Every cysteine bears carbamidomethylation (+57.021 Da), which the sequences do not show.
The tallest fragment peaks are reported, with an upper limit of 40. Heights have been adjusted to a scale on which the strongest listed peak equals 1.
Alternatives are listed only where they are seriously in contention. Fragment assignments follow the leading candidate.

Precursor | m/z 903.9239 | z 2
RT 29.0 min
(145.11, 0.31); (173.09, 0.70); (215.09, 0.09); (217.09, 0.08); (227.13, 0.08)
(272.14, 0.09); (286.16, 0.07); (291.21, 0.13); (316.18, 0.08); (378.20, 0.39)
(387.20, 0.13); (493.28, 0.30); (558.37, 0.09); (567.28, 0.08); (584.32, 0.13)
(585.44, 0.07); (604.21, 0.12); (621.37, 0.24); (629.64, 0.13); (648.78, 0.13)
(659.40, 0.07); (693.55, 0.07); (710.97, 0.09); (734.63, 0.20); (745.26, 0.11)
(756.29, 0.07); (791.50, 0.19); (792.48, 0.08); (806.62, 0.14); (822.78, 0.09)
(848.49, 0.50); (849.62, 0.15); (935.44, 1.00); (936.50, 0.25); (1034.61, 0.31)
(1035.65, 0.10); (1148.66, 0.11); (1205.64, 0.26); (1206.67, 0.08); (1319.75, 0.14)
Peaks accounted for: 145.11 -> a2; 173.09 -> b2; 217.09 -> y2-NH3; 272.14 -> b3; 291.21 -> y3; 378.20 -> y4; 387.20 -> b4; 493.28 -> y5; 584.32 -> b6-H2O; 621.37 -> y6; 659.40 -> b7; 710.97 -> y15++; 756.29 -> b8-NH3; 791.50 -> y8; 792.48 -> y8 isotope; 848.49 -> y9; 849.62 -> y9 isotope; 935.44 -> y10; 936.50 -> y10 isotope; 1034.61 -> y11; 1035.65 -> y11 isotope; 1148.66 -> y12; 1205.64 -> y13; 1206.67 -> y13 isotope; 1319.75 -> y14
Call: TAVDTNGNVSGGLQDSGSK, 99%
Modifications: none | Calculated monoisotopic mass: 1805.8391 Da | Precursor error: -3.3 ppm | Bond coverage: 14 of 18 | Source protein: Uncharacterized protein (FOXG_17014, A0A0J9WBF3) | Measured neutral mass: 1805.833 Da | Termini: one end was not made by the enzyme | Order not fixed by the main ion series: T1-A2, G12-L13, G17-K19

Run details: Species of origin: Fusarium oxysporum f. sp. lycopersici 4287. The sample: strain: 4287; extract: secreted proteins, 3 kDa cutoff concentrate, in-gel trypsin digest. The digest was prepared with trypsin. Instrument for these spectra: LTQ Orbitrap Elite. MS2 resolution: low (0.5 m/z tolerance).